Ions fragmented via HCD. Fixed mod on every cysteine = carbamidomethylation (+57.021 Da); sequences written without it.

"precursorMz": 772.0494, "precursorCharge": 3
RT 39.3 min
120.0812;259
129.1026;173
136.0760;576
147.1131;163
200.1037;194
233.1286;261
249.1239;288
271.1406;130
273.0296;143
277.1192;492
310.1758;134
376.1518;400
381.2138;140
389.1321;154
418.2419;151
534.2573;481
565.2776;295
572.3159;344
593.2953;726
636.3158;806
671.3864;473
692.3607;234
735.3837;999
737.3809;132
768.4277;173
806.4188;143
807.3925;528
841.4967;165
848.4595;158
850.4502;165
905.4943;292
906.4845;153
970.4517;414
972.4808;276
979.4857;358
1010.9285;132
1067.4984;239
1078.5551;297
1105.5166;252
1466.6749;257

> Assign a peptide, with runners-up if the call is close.
AQAISHLEEVSDEGIVAM(+15.99)ATAR
Confidence in the match: firm, 99%

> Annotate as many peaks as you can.
735.3837 y7; 636.3158 y6; 671.3864 y7-CH4SO; 979.4857 b9; 572.3159 y6-CH4SO; 1078.5551 b10; 565.2776 y5; 905.4943 y9; 1466.6749 b14; 200.1037 b2; 850.4502 b8; 841.4967 y9-CH4SO; 389.1321 internal-SDEG; 418.2419 y4; 271.1406 b3

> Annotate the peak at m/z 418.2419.
The ion at m/z 418.2419 is y4, corresponding to the last 4 residues (ATAR), charge 1+.

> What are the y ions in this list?
y4, y5, y6, y7 and y9.

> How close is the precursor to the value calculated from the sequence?
The theoretical m/z is 772.0496, which gives an error of -0.3 ppm.